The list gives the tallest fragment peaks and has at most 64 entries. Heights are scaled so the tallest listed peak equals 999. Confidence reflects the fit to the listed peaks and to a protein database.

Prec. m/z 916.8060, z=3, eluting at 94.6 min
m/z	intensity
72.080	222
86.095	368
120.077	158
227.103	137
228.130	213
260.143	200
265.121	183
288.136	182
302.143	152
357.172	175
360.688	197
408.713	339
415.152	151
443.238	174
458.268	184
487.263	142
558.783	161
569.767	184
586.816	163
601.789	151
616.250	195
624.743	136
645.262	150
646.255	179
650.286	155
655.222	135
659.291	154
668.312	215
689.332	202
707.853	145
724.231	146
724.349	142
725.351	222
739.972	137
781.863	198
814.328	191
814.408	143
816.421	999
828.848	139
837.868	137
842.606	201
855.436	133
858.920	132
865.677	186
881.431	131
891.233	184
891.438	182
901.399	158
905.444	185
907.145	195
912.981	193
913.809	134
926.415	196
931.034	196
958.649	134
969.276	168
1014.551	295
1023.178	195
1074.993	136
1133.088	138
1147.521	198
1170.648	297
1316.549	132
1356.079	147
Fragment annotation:
* 816.421 = y7
* 408.713 = y7^2+
* 1014.551 = y9 +VV
* 1170.648 = y11 +GV
* 724.349 = b12^2+
* 601.789 = b10-H2O^2+
* 659.291 = b11-NH3^2+
* 858.920 = b15-H2O^2+
* 288.136 = int MGV
* 72.080 = immonium V
* 86.095 = immonium L/I
ID: (+43.01)-EYPEITTQSKNIMGVVVPQIESSR - less likely; or EYPEITTQSK(+43.01)NIMGVVVPQIESSR - less likely
Positional isomers that this scan does not fully resolve.

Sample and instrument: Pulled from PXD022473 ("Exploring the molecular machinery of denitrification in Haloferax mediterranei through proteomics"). Sample source (organism): Haloferax mediterranei ATCC 33500. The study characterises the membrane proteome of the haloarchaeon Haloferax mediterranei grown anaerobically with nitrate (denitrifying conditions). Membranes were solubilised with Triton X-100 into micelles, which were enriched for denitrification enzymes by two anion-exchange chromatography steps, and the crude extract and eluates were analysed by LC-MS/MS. Sample conditions: strain: R-4 (ATCC 33500); material: membrane fraction (detergent micelles); genotype: wild type; treatment: anaerobic with 50 mM nitrate (denitrifying); time: 6 days anaerobic incubation; medium: 20% salt water with 0.5% yeast extract; extract: Triton X-100 solubilised membrane proteins; method: reversed-phase peptide LC, positive ESI QTOF, Auto MS/MS. Proteins were cut into peptides with trypsin. Fragmentation | CID.